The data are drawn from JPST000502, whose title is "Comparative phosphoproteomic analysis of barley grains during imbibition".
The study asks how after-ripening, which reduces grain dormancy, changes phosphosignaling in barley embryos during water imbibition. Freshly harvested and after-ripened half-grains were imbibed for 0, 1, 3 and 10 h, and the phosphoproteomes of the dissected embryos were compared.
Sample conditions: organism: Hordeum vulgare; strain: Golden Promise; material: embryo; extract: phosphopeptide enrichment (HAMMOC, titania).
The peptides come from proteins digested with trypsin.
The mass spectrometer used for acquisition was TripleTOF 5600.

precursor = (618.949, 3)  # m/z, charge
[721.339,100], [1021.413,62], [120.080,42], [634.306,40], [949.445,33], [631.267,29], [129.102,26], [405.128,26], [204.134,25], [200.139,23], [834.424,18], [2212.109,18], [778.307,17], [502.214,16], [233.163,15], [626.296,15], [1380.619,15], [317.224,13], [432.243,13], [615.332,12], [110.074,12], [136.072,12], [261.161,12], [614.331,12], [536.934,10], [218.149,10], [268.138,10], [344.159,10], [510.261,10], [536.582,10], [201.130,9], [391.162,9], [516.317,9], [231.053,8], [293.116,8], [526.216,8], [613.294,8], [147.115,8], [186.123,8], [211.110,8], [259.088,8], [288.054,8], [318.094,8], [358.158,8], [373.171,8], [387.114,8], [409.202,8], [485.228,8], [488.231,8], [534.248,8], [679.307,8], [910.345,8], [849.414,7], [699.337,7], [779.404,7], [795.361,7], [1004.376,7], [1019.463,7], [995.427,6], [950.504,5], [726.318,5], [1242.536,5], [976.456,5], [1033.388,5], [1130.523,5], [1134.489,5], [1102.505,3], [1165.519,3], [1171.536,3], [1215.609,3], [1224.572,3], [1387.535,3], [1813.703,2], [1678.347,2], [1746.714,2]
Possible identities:
- DKEEEFQDLSSDDIGK (almost certain)
Modified residues: none
Elemental formula: C77H119N19O34
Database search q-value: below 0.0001
Peak annotations:
  120.080 imm(F)
  129.102 y1-H2O
  147.115 y1
  186.123 y2-H2O
  204.134 y2
  317.224 y3
  318.094 SDD internal
  373.171 b3
  391.162 FQD internal
  405.128 SSDD internal
  409.202 y8-NH3++
  432.243 y4
  502.214 b4
  631.267 b5
  634.306 y6
  721.339 y7
  834.424 y8
  949.445 y9
  1004.376 b8-NH3
  1021.413 b8
  1134.489 b9
  1224.572 y11